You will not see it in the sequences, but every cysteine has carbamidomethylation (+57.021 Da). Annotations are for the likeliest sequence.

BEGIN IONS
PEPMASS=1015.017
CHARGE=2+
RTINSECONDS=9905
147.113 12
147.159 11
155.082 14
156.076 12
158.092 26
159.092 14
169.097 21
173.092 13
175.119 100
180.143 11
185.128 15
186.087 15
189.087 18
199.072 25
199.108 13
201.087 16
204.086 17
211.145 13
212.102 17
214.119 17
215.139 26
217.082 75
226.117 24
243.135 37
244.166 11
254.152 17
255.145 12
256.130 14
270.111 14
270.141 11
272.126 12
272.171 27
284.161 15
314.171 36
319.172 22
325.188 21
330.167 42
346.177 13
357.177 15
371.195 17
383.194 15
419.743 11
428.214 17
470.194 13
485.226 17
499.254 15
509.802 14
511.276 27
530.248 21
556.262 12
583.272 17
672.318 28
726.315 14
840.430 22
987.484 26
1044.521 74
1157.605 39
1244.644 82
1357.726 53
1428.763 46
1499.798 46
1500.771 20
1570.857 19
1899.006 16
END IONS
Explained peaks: y1 +R at 175.119; y4 +QAH at 511.276; y7 +SLE at 840.430; y9 +GF at 1044.521; y10 +L at 1157.605; y11 +S at 1244.644; y12 +L at 1357.726; y13 +A at 1428.763; y14 +A at 1499.798; y15 +A at 1570.857; b2 +SE at 217.082; b3 +L at 330.167; b5 +EA at 530.248; b7 +AA at 672.318; y1-NH3 at 158.092; b2-H2O at 199.072; b6-H2O at 583.272; b15-H2O at 1500.771; a2 at 189.087; internal EA-CO at 173.092; internal AL at 185.128; internal EA at 201.087; internal AAA at 214.119; internal EL-CO at 215.139; internal EL at 243.135; internal EAA at 272.126; internal LEA at 314.171; internal LEQ at 371.195
Leading candidate: SELEAAALSLGFSLEQAHR (good, 90%)
Modified residues: none
Intensity explained: 64%
Bond coverage: 12 of 18
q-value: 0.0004
Protein: EF-hand domain-containing protein (CHLRE_12g505250v5, A8IJV3)
Residues: 281-299
Measured neutral mass: 2028.019 Da

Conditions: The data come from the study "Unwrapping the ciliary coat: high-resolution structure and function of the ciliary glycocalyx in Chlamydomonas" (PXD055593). Species of origin: Chlamydomonas reinhardtii. Experimental condition: strain: M32; genotype: wild type; material: isolated cilia. Digestion of the proteins employed trypsin. Note that the data were acquired on Q Exactive HF with HCD fragmentation.